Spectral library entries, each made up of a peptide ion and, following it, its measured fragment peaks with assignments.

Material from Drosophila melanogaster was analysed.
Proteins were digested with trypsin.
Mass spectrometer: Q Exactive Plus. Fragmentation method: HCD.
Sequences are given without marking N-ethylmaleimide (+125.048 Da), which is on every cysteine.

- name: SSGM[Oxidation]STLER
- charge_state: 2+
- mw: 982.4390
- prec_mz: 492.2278
|idx|mz|RA|assignment|
|---|---|---|---|
|1|70.0659|64||
|2|72.0816|50||
|3|84.0451|51|imm. E-18|
|4|84.0815|61||
|5|86.0972|163|imm. L/I|
|6|87.0560|123||
|7|90.0953|86||
|8|97.2413|44||
|9|102.0556|113|imm. E|
|10|110.0718|45||
|11|124.0397|94||
|12|129.0662|185||
|13|129.1025|98||
|14|136.0759|41||
|15|137.1166|40||
|16|141.0661|40||
|17|147.0766|587|a2|
|18|155.1272|51||
|19|157.0609|92|b2-18|
|20|175.0716|587|b2|
|21|175.1193|238|y1|
|22|185.1287|57||
|23|188.0378|131||
|24|205.0645|205|int GM[Oxidation]|
|25|214.0824|320|b3-18|
|26|232.0930|200|b3|
|27|287.1354|72|y2-17|
|28|292.0970|55|int SGM[Oxidation]|
|29|302.0820|47||
|30|304.1617|191|y2|
|31|355.6772|44||
|32|361.1188|55|b4-18|
|33|367.6789|106|y6-18^2+|
|34|373.1963|147|y7-64^2+|
|35|376.6845|190|y6^2+|
|36|379.1285|158|b4|
|37|387.1850|82||
|38|396.1900|200|y7-18^2+|
|39|405.1950|127|y7^2+|
|40|407.7062|45||
|41|416.7123|89|y8-64^2+|
|42|417.2458|223|y3|
|43|439.7057|102|y8-18^2+|
|44|448.7113|163|y8^2+|
|45|451.2218|73||
|46|460.2283|146|parent-64^2+|
|47|465.7036|50||
|48|468.1676|51||
|49|474.2163|102||
|50|483.2216|214|parent-18^2+|
|51|483.2520|40||
|52|484.2627|52||
|53|518.2941|255|y4|
|54|569.3044|43||
|55|587.3167|120|y5-18|
|56|605.3260|1000|y5|
|57|688.3646|49|y6-64|
|58|741.4031|56||
|59|745.3843|247|y7-64|
|60|752.3605|200|y6|
|61|801.4080|49||
|62|809.3829|572|y7|
|63|835.3840|60||
|64|896.4108|38|y8|
Assignment confidence: secure

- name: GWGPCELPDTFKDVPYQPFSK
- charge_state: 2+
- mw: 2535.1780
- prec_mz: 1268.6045
|idx|mz|RA|assignment|
|---|---|---|---|
|1|175.1188|59||
|2|185.4253|56||
|3|186.0762|45||
|4|204.0871|164||
|5|223.9274|57||
|6|234.1450|137|y2|
|7|274.0918|96||
|8|292.1026|52||
|9|366.1402|72||
|10|389.1817|54|int PYQ|
|11|455.1592|44|int PCE|
|12|460.2550|71|y4-18|
|13|478.2668|1000|y4|
|14|512.1819|56|int GPCE|
|15|589.2993|53|y5-17|
|16|606.3248|70|y5|
|17|625.2648|57||
|18|737.2707|59|b6-18|
|19|755.2803|66|b6|
|20|760.8910|63||
|21|803.3899|72||
|22|840.3730|141|a7|
|23|850.3558|148|b7-18|
|24|866.4410|670|y7|
|25|868.3652|299|b7|
|26|891.4618|49|y15^2+|
|27|912.4918|46||
|28|965.5128|178|y8|
|29|1011.0444|56||
|30|1080.4403|64|b9|
|31|1080.5363|71|y9|
|32|1090.5612|53||
|33|1118.5378|153|y18^2+|
|34|1147.0474|380|y19^2+|
|35|1153.5385|47||
|36|1174.5646|47||
|37|1181.4891|50|b10|
|38|1191.5598|130||
|39|1208.6237|68|y10|
|40|1230.5964|43||
|41|1251.0743|62||
|42|1259.0917|74||
|43|1259.5897|124|parent-18^2+|
|44|1260.0958|210|parent-17^2+|
|45|1304.6454|43||
|46|1355.6982|91|y11|
|47|1408.3492|53||
|48|1428.6533|57||
|49|1456.7628|162||
|50|1457.7422|104||
|51|1571.6859|135|b13|
|52|1638.7645|164||
|53|1642.7651|84||
|54|1646.7751|92||
|55|1651.7968|46|y14-17|
|56|1668.8292|762|y14|
|57|1670.7784|489||
|58|1671.7534|352||
|59|1769.8488|60||
|60|1781.9120|105|y15|
|61|1816.8359|43||
|62|1930.8668|56|b16|
|63|1931.8752|75|b16 M+1|
|64|2058.9329|313|b17|
Assignment confidence: secure

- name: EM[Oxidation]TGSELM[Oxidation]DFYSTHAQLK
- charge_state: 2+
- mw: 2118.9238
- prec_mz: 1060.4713
|idx|mz|RA|assignment|
|---|---|---|---|
|1|147.1129|186|y1|
|2|175.1191|99||
|3|196.0607|100||
|4|223.8198|147||
|5|259.0752|83|b2-18|
|6|260.1968|250|y2|
|7|277.0863|193|b2|
|8|331.2332|98||
|9|360.1222|156|b3-18|
|10|370.2441|76|y3-18|
|11|388.2559|188|y3|
|12|417.1441|186|b4-18|
|13|459.2928|326|y4|
|14|486.1654|120||
|15|504.1753|111|b5-18|
|16|551.2119|82||
|17|596.3526|328|y5|
|18|615.2078|191||
|19|618.3711|868||
|20|633.2168|181|b6-18|
|21|635.2766|105||
|22|697.3976|234|y6|
|23|706.3148|78||
|24|728.2902|84||
|25|746.3006|149|b7-18|
|26|764.3163|96|b7|
|27|784.4314|564|y7|
|28|843.8948|107||
|29|871.9066|93|y15^2+|
|30|890.4266|109|y16-64^2+|
|31|913.4165|116|y16-18^2+|
|32|922.4290|481|y16^2+|
|33|928.4619|126||
|34|947.4982|385|y8|
|35|962.5918|163||
|36|987.4716|182||
|37|995.9466|113|y17^2+|
|38|996.4709|255||
|39|997.4030|90||
|40|1010.4583|142||
|41|1016.4120|211||
|42|1019.4661|762||
|43|1028.4695|1000|parent-64^2+|
|44|1041.5463|89||
|45|1042.4635|132||
|46|1042.9591|258||
|47|1046.4812|81||
|48|1051.4637|903|parent-18^2+|
|49|1052.9263|424||
|50|1053.4073|195||
|51|1094.5614|345|y9|
|52|1209.5934|522|y10|
|53|1292.6270|222|y11-64|
|54|1356.6259|289|y11|
|55|1385.5498|176||
|56|1405.7139|82|y12-64|
|57|1406.7034|100||
|58|1413.7758|139||
|59|1469.7062|315|y12|
|60|1598.7599|186|y13|
|61|1686.7872|121||
|62|1742.8214|98|y15|
|63|1843.8337|78|y16|
|64|1844.8536|127||
Assignment confidence: secure

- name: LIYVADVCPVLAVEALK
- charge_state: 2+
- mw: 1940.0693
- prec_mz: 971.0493
|idx|mz|RA|assignment|
|---|---|---|---|
|1|136.0759|439|imm. Y|
|2|147.1131|48|y1|
|3|161.4198|52||
|4|185.1283|48|int LA|
|5|185.1651|65|int VL-28|
|6|199.1807|465|a2|
|7|212.1031|56||
|8|213.1600|61|int VL|
|9|227.1756|848|b2|
|10|235.1443|416|int YV-28|
|11|263.1393|292|int YV|
|12|277.1549|68|int IY|
|13|284.1969|45|int VLA|
|14|286.1400|105|int VAD|
|15|298.2128|60||
|16|313.1508|43||
|17|328.1867|56||
|18|331.2343|53|y3|
|19|334.1763|134|int YVA|
|20|345.2175|141||
|21|376.2236|129|int IYV|
|22|381.2135|65||
|23|390.2391|954|b3|
|24|419.2659|49||
|25|447.2606|158|int IYVA|
|26|449.2037|256|int YVAD|
|27|460.2772|136|y4|
|28|461.3128|190|a4|
|29|489.3076|231|b4|
|30|520.2780|48||
|31|521.1708|114||
|32|532.3499|60||
|33|548.2723|76||
|34|559.3459|133|y5|
|35|562.2876|68||
|36|630.3844|133|y6|
|37|634.2545|62||
|38|657.3622|100|b6-18|
|39|661.3567|85||
|40|675.3719|207|b6|
|41|680.3980|48||
|42|708.3761|50||
|43|743.4667|100|y7|
|44|772.3878|94||
|45|774.4438|74|b7|
|46|807.4350|58||
|47|837.4202|45||
|48|871.4594|68||
|49|908.4499|54||
|50|939.5880|641|y9|
|51|984.5471|53||
|52|1021.5422|44||
|53|1055.5811|78||
|54|1122.5444|49||
|55|1167.6455|1000|y10|
|56|1195.5460|69||
|57|1202.6482|162||
|58|1266.7152|339|y11|
|59|1301.7183|46||
|60|1308.6354|51||
|61|1381.7422|693|y12|
|62|1452.7781|997|y13|
|63|1551.8472|280|y14|
|64|1714.9094|125|y15|
Assignment confidence: secure

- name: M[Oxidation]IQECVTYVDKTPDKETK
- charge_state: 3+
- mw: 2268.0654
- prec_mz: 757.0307
|idx|mz|RA|assignment|
|---|---|---|---|
|1|169.1337|251||
|2|197.1286|79|b2-64|
|3|201.0695|33||
|4|215.1392|34||
|5|233.1320|1000|a2|
|6|235.1277|33||
|7|244.1292|33|int DK|
|8|248.1606|167|y2|
|9|249.1599|204||
|10|258.1087|42|int QE|
|11|261.1269|220|b2|
|12|277.1548|61||
|13|296.1973|70||
|14|321.1774|38||
|15|325.1871|63|b3-64|
|16|359.1929|30|y6^2+|
|17|389.1854|161|b3|
|18|473.7642|49|y8^2+|
|19|497.2347|55||
|20|505.2984|118|y4|
|21|518.2287|44|b4|
|22|531.2775|36|y9^2+|
|23|568.7873|37||
|24|580.8118|36|y10^2+|
|25|600.2936|37||
|26|600.7870|449||
|27|618.2641|30||
|28|650.3216|101||
|29|662.3442|49|y11^2+|
|30|664.3179|45||
|31|664.6517|92||
|32|672.3296|44||
|33|711.3452|97||
|34|712.8676|112|y12^2+|
|35|717.3781|214|y6|
|36|720.6776|54||
|37|729.3536|35||
|38|729.6901|89||
|39|735.6967|316|parent-64^3+|
|40|751.3569|113|parent-17^3+|
|41|762.4022|72|y13^2+|
|42|800.4155|30|y7-18|
|43|818.4265|135|y7|
|44|876.4300|184|y14^2+|
|45|892.4390|32||
|46|931.9425|104|y15-18^2+|
|47|940.9510|419|y15^2+|
|48|946.5252|79|y8|
|49|986.9680|45||
|50|987.4659|88||
|51|995.9762|165|y16-18^2+|
|52|996.4705|493|y16-17^2+|
|53|1004.9805|689|y16^2+|
|54|1007.4712|60||
|55|1011.9652|36||
|56|1061.5394|189|y9|
|57|1062.0236|77||
|58|1066.5149|133||
|59|1099.4456|39||
|60|1160.6161|75|y10|
|61|1200.5662|159||
|62|1235.5220|166||
|63|1323.6829|39|y11|
|64|1424.7305|50|y12|
Assignment confidence: secure

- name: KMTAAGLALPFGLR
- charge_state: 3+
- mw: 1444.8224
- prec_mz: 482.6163
|idx|mz|RA|assignment|
|---|---|---|---|
|1|101.0603|20||
|2|110.0717|34||
|3|113.0602|21||
|4|115.0758|23||
|5|120.0812|69|imm. F|
|6|123.0806|23||
|7|129.1024|49||
|8|130.0653|28||
|9|136.0759|35||
|10|137.1167|25||
|11|143.1181|24||
|12|157.1337|27|int LA-28|
|13|159.0918|63||
|14|175.1191|65|y1|
|15|185.1280|47|int LA|
|16|187.1443|31||
|17|198.1281|17||
|18|199.1808|28||
|19|201.0871|46||
|20|211.0715|144||
|21|212.1033|25||
|22|217.1337|60|int PF-28|
|23|226.1551|23||
|24|229.0821|102||
|25|242.1496|16|int AGL|
|26|245.1286|26|int PF|
|27|247.1115|16||
|28|272.1721|27||
|29|282.1801|55|int ALP|
|30|295.1767|462|y5^2+|
|31|323.1909|22||
|32|328.1976|17|y3-17|
|33|337.1890|25|b7^2+|
|34|345.2247|88|y3|
|35|351.1302|81||
|36|351.7189|27|y6^2+|
|37|353.1457|28||
|38|362.1382|22||
|39|369.1407|679||
|40|372.7076|28|b8^2+|
|41|387.2397|16|y7^2+|
|42|432.2285|16|b4|
|43|443.7004|16||
|44|444.2023|25||
|45|454.2298|56||
|46|485.2725|19||
|47|492.2934|157|y4|
|48|503.2639|19|b5|
|49|542.2992|36||
|50|560.2865|114|b6|
|51|571.3307|16||
|52|572.3189|43|y5-17|
|53|589.3461|1000|y5|
|54|655.3613|20|b7-18|
|55|668.4100|23||
|56|673.3708|195|b7|
|57|692.3215|16||
|58|702.4299|72|y6|
|59|716.4131|29|a8|
|60|726.3979|48|b8-18|
|61|744.4077|438|b8|
|62|752.4666|25||
|63|773.4662|56|y7|
|64|857.4908|58|b9|
Assignment confidence: secure